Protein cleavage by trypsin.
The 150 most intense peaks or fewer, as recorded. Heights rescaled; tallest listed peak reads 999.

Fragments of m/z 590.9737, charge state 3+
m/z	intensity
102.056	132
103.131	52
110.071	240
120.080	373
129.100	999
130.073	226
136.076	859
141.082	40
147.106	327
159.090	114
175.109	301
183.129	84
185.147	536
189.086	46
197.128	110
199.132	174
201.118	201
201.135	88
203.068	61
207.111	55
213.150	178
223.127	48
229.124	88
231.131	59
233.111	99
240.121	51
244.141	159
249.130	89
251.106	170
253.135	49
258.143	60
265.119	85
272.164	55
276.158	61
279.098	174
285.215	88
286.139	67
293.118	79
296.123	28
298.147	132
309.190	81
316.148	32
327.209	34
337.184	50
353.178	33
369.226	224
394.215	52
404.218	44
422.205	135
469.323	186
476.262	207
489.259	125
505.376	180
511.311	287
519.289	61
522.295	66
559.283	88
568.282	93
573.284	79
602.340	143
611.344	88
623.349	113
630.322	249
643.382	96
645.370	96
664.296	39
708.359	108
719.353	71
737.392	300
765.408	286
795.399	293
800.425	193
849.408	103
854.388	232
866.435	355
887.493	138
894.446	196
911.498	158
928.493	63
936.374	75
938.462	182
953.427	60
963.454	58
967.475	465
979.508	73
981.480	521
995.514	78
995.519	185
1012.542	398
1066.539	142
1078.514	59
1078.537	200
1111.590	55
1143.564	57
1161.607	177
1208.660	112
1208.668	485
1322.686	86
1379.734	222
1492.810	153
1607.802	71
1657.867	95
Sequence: YDIGNPVTGDKLEPPR - confident
Elemental formula: C78H123N21O26 | Precursor mass error: +2.5 ppm | Neutral mass: 1769.899 Da | Order not fixed by the main ion series: Y1-D2, G9-K11, L12-E13, P14-R16
Annotated peaks:
136.076  imm(Y)
1012.542  y9
369.226  y3
1379.734  y13
279.098  b2
251.106  a2
911.498  y8
1492.810  y14
102.056  imm(E)
1208.660  y11
611.344  y5
1322.686  y12
995.514  y9-NH3
1111.590  y10
Probable second peptide in the scan: TPSEYIQWR, charge 2, m/z 590.29; its peaks: b3 286.139, y3 489.259, y4 602.340, y5 765.408, y6 894.446, y7 981.480, y8 1078.537